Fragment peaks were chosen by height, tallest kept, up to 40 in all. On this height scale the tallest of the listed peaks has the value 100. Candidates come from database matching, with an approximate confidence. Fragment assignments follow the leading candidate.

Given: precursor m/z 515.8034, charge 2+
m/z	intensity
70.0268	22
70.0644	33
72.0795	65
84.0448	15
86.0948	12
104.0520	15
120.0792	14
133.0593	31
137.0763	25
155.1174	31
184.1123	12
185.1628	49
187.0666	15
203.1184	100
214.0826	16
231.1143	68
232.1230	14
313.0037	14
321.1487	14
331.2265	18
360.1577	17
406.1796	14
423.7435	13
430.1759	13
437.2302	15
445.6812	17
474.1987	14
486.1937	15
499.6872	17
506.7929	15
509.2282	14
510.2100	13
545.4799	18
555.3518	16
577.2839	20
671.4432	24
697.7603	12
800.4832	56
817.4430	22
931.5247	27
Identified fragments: 671.4432 is y6; 800.4832 is y7; 931.5247 is y8; 231.1143 is b2; 360.1577 is b3; 474.1987 is b4; 203.1184 is a2; 506.7929 is parent-H2O++; 72.0795 is Imm-V; 84.0448 is Imm-E-H2O; 86.0948 is Imm-L/I; 104.0520 is Imm-M
Best candidate: VMENILIAK, very high, 98%
Elemental formula: C46H83N11O13S
Error: +2.9 ppm
Explained intensity: 45%
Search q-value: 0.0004
Source protein: DNA-directed RNA polymerases I and III subunit RPAC1 (L484_023715, W9QYH6)
Position in protein: 261-269
Precursor neutral mass: 1029.592 Da

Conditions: Material from Morus alba was analysed. The sample: material: suspension culture cells; extract: total protein, phenol extraction, tryptic digest; time: 72 h. Protein cleavage by trypsin. The instrument was 6550 iFunnel Q-TOF LC/MS, and the fragmentation method was CID.